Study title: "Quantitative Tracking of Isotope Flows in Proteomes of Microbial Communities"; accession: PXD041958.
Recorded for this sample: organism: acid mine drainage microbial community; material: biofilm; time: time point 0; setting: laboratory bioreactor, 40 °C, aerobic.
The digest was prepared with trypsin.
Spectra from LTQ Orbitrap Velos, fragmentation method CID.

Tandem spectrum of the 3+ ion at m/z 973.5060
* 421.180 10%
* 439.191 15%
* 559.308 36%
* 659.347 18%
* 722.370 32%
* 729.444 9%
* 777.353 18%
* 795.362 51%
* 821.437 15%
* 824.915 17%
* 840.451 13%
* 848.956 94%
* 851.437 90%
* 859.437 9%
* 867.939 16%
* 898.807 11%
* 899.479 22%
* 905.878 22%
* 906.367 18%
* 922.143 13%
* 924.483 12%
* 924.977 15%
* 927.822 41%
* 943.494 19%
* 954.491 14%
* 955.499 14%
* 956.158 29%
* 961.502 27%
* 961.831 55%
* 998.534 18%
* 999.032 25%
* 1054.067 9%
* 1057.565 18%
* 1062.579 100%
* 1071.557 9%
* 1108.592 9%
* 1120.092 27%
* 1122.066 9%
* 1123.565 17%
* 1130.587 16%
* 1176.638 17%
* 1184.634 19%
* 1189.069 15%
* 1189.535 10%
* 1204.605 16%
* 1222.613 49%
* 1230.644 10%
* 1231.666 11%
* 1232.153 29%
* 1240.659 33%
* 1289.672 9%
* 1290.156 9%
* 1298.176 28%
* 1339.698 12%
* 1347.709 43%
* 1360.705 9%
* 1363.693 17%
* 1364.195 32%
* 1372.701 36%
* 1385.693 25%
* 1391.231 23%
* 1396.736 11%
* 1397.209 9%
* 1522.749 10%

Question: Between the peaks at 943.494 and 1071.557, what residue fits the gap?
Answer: Taking the difference yields 128.063, in agreement with glutamine (Q), residue mass 128.059.

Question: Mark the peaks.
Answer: 659.35 [y_6] | 943.49 [y_9 +GNI] | 1071.56 [y_10 +Q] | 1184.63 [y_11 +L] | 848.96 [y_15(2+)] | 998.53 [y_18(2+) +ALD] | 1062.58 [y_19(2+) +K] | 1120.09 [y_20(2+) +D] | 1176.64 [y_21(2+) +L] | 1240.66 [y_22(2+) +Q] | 1298.18 [y_23(2+) +D] | 1347.71 [y_24(2+) +V] | 898.81 [y_24(3+)] | 1391.23 [y_25(2+) +S] | 927.82 [y_25(3+)] | 439.19 [b_4] | 795.36 [b_7 +QLD] | 1222.61 [b_11] | 867.94 [b_15(2+)] | 924.48 [b_16(2+) +L] | 1130.59 [b_20(2+)] | 1372.70 [b_25(2+)] | 840.45 [y_15-17(2+)] | 954.49 [y_17-17(2+)] | 1054.07 [y_19-17(2+)] | 1231.67 [y_22-18(2+)] | 1232.15 [y_22-17(2+)] | 1289.67 [y_23-17(2+)] | 421.18 [b_4-18] | 777.35 [b_7-18] | 1204.61 [b_11-18] | 1360.71 [b_12-18] | 859.44 [b_15-17(2+)] | 1122.07 [b_20-17(2+)] | 1363.69 [b_25-18(2+)] | 1364.20 [b_25-17(2+)] | 924.98 [b_16(2+) 13C] | 999.03 [y_18(2+) 13C]

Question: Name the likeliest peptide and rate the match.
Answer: HSVDQLDKALDRINELQGNIGAIQDR
How sure: firm
Competing matches: none close